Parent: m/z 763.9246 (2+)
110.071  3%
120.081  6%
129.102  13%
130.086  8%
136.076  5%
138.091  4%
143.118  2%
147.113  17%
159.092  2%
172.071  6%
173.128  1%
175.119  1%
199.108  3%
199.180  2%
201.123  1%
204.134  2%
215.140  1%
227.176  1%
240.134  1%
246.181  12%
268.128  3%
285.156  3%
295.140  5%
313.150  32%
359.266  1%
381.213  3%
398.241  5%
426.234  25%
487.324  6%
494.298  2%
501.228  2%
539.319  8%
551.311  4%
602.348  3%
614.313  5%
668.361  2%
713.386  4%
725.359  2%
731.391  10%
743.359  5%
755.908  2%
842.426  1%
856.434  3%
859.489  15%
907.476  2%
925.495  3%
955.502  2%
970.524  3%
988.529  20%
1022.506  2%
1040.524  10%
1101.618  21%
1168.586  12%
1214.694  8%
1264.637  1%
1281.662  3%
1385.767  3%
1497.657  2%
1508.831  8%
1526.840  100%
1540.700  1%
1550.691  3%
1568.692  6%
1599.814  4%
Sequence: (fo)-IGNLLEKEDQIVK
Probability: 90%
Chemical formula: C67H115N17O23; Theoretical neutral mass: 1525.8352 Da; Error: -0.3 ppm; Intensity explained: 81%; Source protein: Tetratricopeptide repeat-containing protein (SAMN05444388_1117, A0A1M5T6F1); Residues whose order the peaks leave open: none
Fragment assignments: y(1)-H2O (129.102); y(1)-NH3 (130.086); y(1) (147.113); int GN (172.071); b(2) (199.108); int LL-CO (199.180); int LL (227.176); y(2) (246.181); a(3) (285.156); b(3)-H2O (295.140); b(3) (313.150); y(3) (359.266); a(4) (398.241); b(4) (426.234); y(4) (487.324); int KEDQ (501.228); b(5) (539.319); y(9)++ (551.311); y(5) (602.348); b(6) (668.361); y(6)-H2O (713.386); y(6) (731.391); y(7) (859.489); b(8) (925.495); y(8)-H2O (970.524); y(8) (988.529); b(9)-H2O (1022.506); b(9) (1040.524); y(9) (1101.618); b(10) (1168.586); y(10) (1214.694); b(11)-NH3 (1264.637); b(11) (1281.662); y(12) (1385.767); parent (1526.840)

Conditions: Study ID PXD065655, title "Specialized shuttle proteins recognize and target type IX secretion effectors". organism=Flavobacterium johnsoniae. Recorded for this sample: strain: CJ1827 (streptomycin-resistant derivative of ATCC 17061); material: cell lysate; medium: Casitone Yeast Extract (CYE); extract: anti-GFP co-immunoprecipitation after DSSO cross-linking. Digestion protease: trypsin. Instrument of acquisition: Q Exactive Plus. The software merged each recognised isotope cluster into one peak at charge 1.